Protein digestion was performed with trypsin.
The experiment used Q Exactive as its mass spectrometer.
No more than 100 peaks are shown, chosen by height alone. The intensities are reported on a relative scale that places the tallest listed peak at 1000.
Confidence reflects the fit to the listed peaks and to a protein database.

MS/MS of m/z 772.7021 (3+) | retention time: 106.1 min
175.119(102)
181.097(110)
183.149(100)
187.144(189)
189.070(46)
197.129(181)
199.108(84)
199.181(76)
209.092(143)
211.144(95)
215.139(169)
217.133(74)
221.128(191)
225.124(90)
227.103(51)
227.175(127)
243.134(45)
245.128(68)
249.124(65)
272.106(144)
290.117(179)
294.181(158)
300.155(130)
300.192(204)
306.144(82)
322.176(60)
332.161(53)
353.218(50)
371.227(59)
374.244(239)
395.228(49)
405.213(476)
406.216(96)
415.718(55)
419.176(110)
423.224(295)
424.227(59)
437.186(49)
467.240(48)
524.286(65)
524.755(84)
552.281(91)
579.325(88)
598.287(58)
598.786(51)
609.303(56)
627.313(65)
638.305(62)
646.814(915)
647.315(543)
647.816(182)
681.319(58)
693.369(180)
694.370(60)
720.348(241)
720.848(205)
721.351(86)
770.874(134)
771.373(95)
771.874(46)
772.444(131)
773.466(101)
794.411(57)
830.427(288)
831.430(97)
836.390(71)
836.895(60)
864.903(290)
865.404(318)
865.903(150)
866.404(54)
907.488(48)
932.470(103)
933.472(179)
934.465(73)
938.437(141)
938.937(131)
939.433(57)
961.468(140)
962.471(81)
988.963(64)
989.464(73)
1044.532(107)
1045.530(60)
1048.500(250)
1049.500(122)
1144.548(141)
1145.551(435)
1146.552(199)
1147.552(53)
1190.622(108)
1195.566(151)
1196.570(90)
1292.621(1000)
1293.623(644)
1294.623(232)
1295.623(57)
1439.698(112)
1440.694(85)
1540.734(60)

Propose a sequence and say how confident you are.
EPLTFGMTFPFSMHNYQLR [confident]

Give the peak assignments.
[(175.12, "y1"), (183.15, "PL-CO internal"), (187.14, "LT-CO internal"), (189.07, "GM internal"), (197.13, "LT-H2O internal"), (199.11, "a2"), (209.09, "b2-H2O"), (211.14, "PL internal"), (215.14, "LT internal"), (217.13, "FP-CO internal"), (221.13, "TF-CO internal"), (227.10, "b2"), (245.13, "FP internal"), (249.12, "TF internal"), (272.11, "GMT-H2O internal"), (290.12, "GMT internal"), (306.14, "TFG internal"), (322.18, "b3-H2O"), (332.16, "PFS internal"), (405.21, "YQL internal"), (406.22, "YQL internal isotope"), (415.72, "y6^2"), (423.22, "b4-H2O"), (424.23, "b4-H2O isotope"), (437.19, "TFGM internal"), (524.76, "y8^2"), (579.33, "y4"), (598.29, "y9^2"), (598.79, "y9^2 isotope"), (627.31, "b6-H2O"), (638.31, "y10-NH3^2"), (646.81, "y10^2"), (647.32, "y10^2 isotope"), (647.82, "y10^2 2nd isotope"), (693.37, "y5"), (694.37, "y5 isotope"), (720.35, "y11^2"), (720.85, "y11^2 isotope"), (721.35, "y11^2 2nd isotope"), (770.87, "y12^2"), (771.37, "y12^2 isotope"), (771.87, "y12^2 2nd isotope"), (830.43, "y6"), (831.43, "y6 isotope"), (836.39, "y13^2"), (836.90, "y13^2 isotope"), (864.90, "y14^2"), (865.40, "y14^2 isotope"), (865.90, "y14^2 2nd isotope"), (866.40, "y14^2 3rd isotope"), (938.44, "y15^2"), (938.94, "y15^2 isotope"), (939.43, "y15^2 2nd isotope"), (961.47, "y7"), (962.47, "y7 isotope"), (988.96, "y16^2"), (989.46, "y16^2 isotope"), (1048.50, "y8"), (1049.50, "y8 isotope"), (1195.57, "y9"), (1196.57, "y9 isotope"), (1292.62, "y10"), (1293.62, "y10 isotope"), (1294.62, "y10 2nd isotope"), (1295.62, "y10 3rd isotope"), (1439.70, "y11"), (1440.69, "y11 isotope"), (1540.73, "y12")]

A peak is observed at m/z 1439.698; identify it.
The annotation at m/z 1439.698 is y11, which stands for the last 11 residues (FPFSMHNYQLR), charge 1+.

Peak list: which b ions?
b2.